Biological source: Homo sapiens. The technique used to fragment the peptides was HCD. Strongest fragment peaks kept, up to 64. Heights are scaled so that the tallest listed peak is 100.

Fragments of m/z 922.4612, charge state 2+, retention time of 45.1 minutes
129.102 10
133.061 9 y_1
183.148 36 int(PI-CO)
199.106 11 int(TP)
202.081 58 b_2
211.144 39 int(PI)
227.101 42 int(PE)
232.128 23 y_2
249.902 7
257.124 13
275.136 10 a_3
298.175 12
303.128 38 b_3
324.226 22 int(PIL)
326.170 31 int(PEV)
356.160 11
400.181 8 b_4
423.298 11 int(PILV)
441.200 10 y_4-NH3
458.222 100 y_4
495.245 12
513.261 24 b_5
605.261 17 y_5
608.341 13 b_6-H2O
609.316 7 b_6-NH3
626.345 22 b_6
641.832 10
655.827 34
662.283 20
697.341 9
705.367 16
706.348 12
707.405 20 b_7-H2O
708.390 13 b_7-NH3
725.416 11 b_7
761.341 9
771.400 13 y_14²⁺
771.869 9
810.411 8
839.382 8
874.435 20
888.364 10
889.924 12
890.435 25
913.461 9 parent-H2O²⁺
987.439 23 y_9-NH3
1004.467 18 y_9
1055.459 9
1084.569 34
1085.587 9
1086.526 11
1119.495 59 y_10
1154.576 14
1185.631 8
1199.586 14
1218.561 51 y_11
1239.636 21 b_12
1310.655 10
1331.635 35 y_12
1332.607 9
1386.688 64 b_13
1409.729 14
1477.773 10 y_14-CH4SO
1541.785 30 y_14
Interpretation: SNTPILVDGKDVM(ox)PEVN
Chance of being right: 0.99
Also possible: none
Modified residues: oxidation on M13
Bonds covered: 11 of 16
Observed mass: 1842.908 Da